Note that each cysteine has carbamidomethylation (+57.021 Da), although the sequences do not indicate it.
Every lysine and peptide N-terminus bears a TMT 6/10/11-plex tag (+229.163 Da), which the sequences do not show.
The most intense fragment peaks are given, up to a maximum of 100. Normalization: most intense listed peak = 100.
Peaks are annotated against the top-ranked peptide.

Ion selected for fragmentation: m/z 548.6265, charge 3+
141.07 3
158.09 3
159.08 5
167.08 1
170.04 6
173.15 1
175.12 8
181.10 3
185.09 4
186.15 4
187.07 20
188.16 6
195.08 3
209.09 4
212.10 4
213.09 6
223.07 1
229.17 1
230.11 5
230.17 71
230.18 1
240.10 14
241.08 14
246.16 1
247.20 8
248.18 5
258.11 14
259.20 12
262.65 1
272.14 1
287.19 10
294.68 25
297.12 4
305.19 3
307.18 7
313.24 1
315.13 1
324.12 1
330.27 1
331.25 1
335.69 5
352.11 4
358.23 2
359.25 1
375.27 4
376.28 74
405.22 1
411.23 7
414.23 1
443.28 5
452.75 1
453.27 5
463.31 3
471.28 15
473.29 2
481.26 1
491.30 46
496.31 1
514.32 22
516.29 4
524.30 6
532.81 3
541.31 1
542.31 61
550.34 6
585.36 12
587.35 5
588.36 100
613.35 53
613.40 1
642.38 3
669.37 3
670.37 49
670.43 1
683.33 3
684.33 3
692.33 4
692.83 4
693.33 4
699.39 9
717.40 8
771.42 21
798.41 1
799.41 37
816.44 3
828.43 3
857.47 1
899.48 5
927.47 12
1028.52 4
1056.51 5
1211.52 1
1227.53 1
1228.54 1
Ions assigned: y_1 (376.28), y_2 (491.30), y_2(2+) (246.16), y_3 (588.36), y_3(2+) (294.68), y_4 (717.40), b_1 (287.19), b_3 (471.28), b_4 (542.31), b_5 (613.35), b_6 (670.37), b_7 (799.41), b_8 (927.47), b_9 (1056.51), y_1-17 (359.25), y_2-18 (473.29), y_4-18 (699.39), y_5-17 (828.43), y_5-18(2+) (414.23), b_3-18 (453.27), b_4-18 (524.30), a_1 (259.20), a_3 (443.28), a_4 (514.32), a_5 (585.36), a_6 (642.38), a_7 (771.42), a_8 (899.48), a_9 (1028.52), SA-18 internal (141.07), SA internal (159.08), PS-18 internal (167.08), PS internal (185.09), GE internal (187.07), SAA-18 internal (212.10), PD internal (213.09), SAA internal (230.11), EQ-18 internal (240.10), EQ internal (258.11), GEQ-18 internal (297.12), GEQ internal (315.13), tag ion (230.17)
Top hit: GPSAAGEQEPDK (99%)
Chemical formula: C64[13C]8H116N16[15N]2O25 | Monoisotopic mass: 1642.8568 Da | Mass error: +0.5 ppm | Intensity explained: 82% | Bond coverage: 10 of 11 | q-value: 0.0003 | Protein: Methionine aminopeptidase 2 (METAP2, P50579) | Taxon: Homo sapiens | Measured neutral mass: 1642.858 Da

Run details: The sample derives from Homo sapiens. The sample: material: lung tissue; clinical group: never-smoker lung adenocarcinoma without EGFR or ALK alteration; extract: tryptic peptides, high-pH reversed-phase fraction, global proteome; fraction: 14. Protein cleavage by trypsin. Instrument used: Q Exactive. Fragmentation used: HCD.